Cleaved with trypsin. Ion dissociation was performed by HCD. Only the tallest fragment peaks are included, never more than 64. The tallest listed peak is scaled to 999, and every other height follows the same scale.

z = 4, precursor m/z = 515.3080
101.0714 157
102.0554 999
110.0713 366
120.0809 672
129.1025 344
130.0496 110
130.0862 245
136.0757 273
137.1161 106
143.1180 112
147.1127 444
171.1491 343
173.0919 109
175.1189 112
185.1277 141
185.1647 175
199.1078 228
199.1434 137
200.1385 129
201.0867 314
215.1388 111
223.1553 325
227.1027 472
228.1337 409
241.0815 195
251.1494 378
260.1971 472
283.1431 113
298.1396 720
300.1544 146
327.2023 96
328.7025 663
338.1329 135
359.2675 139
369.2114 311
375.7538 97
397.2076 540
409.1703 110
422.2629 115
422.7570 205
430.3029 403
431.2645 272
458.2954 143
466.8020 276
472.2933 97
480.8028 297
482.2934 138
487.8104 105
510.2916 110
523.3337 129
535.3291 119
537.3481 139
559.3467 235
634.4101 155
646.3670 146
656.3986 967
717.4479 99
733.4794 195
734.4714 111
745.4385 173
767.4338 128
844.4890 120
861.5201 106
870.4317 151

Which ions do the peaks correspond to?
y1 = 147.1127 | y2 = 260.1971 | y3 = 359.2675 | y4 = 430.3029 | y5 = 559.3467 | y6 = 656.3986 | y6^2+ = 328.7025 | b2 = 251.1494 | b5 = 535.3291 | b6 = 634.4101 | b7 = 733.4794 | b8 = 861.5201 | b8^2+ = 431.2645 | b9^2+ = 480.8028 | b10^2+ = 537.3481 | y1-H2O = 129.1025 | y1-NH3 = 130.0862 | y7-H2O = 767.4338 | b8-NH3 = 844.4890 | b8-H2O^2+ = 422.2629 | b8-NH3^2+ = 422.7570 | b9-NH3^2+ = 472.2933 | a2 = 223.1553 | internal VV-CO = 171.1491 | internal AE-CO = 173.0919 | internal LA = 185.1277 | internal EP-CO = 199.1078 | internal VV = 199.1434 | internal VQ-CO = 200.1385 | internal AE = 201.0867 | internal EP = 227.1027 | internal VQ = 228.1337 | internal PEA = 298.1396 | internal EAV = 300.1544 | internal VVQ = 327.2023 | internal PEAV = 397.2076 | internal PEAVL = 510.2916 | immonium Q = 101.0714 | immonium E = 102.0554 | immonium H = 110.0713

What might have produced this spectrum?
{"HIGKVVVQVLAEEPEAVLK": 0.99}

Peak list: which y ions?
y1, y2, y3, y4, y5 and y6.

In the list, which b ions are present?
b2, b5, b6, b7, b8, b9 and b10.

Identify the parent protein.
Fatty acid synthase (FASN, P49327), residues 1848 to 1866.